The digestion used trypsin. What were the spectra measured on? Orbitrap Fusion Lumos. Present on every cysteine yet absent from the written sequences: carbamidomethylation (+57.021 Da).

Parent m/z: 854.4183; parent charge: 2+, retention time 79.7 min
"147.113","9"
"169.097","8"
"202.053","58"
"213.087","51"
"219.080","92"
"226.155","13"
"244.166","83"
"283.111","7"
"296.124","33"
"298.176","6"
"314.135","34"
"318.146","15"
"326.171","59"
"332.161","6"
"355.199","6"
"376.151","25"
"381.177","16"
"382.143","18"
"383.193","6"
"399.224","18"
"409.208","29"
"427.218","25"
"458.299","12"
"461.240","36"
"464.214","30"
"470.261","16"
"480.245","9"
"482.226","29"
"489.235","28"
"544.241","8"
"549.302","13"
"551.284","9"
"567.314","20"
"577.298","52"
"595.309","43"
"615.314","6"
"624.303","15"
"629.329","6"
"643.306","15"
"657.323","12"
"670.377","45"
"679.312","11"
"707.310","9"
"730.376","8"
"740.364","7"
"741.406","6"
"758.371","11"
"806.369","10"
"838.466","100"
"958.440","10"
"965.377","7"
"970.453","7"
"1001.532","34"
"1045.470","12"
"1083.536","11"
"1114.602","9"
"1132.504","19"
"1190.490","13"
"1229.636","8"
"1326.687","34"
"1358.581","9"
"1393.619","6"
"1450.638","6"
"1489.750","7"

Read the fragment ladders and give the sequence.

Taking the precursor at m/z 854.4183 with its charge of 2+, we get a neutral mass of 1706.822 Da.

y series read C-terminus first; origin at water plus a proton (19.018):
y1 147.113: +128.095 = K
y2 244.166: +97.053 = P
y4 458.299: +214.133 = tentatively L/I + T, order unknown
y6 670.377: +212.078 = tentatively D + P, order unknown
y7 741.406: +71.029 = A
y8 838.466: +97.060 = P
y9 1001.532: +163.066 = Y
y10 1114.602: +113.070 = L/I
y11 1229.636: +115.034 = D
y12 1326.687: +97.051 = P
y13 1489.750: +163.063 = Y
Between the last y ion and the whole peptide (MH+): 218.08 = tentatively A + M(+15.99), or M + S, order unknown

The b series is read from the N-terminus and starts from a proton (1.007):
b2 219.080: +218.073 = tentatively A + M(+15.99), or M + S, order unknown
b3 382.143: +163.063 = Y
b? 707.310: +325.167 = an open gap

Sequence with mass gaps: <218.073>YPDLYPA<212.078><214.133>PK. Each L may be isoleucine.

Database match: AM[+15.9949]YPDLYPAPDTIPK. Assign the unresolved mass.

AM[+15.9949] weighs 218.073, for the gap of 218.073.
PD weighs 212.080, for the gap of 212.078.
TI weighs 214.132, for the gap of 214.133.
Whole peptide: calculated 1706.823 Da, measured 1706.822.

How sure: 0.99
Peak assignments: 147.113 (y1) | 219.080 (b2) | 226.155 (y2-18) | 244.166 (y2) | 296.124 (int. PDT-18) | 314.135 (int. PDT) | 318.146 (b3-64) | 326.171 (int. PDL) | 332.161 (int. YPA) | 376.151 (int. YPD) | 381.177 (int. PAPD) | 382.143 (b3) | 427.218 (int. PDTI) | 458.299 (y4) | 482.226 (int. PAPDT) | 489.235 (int. YPDL) | 549.302 (y10-17^2) | 595.309 (int. PAPDTI) | 615.314 (y11^2) | 643.306 (b6-64) | 657.323 (int. PDLYPA) | 670.377 (y6) | 679.312 (a6) | 707.310 (b6) | 741.406 (y7) | 806.369 (b7-64) | 838.466 (y8) | 1001.532 (y9) | 1114.602 (y10) | 1229.636 (y11) | 1326.687 (y12) | 1489.750 (y13)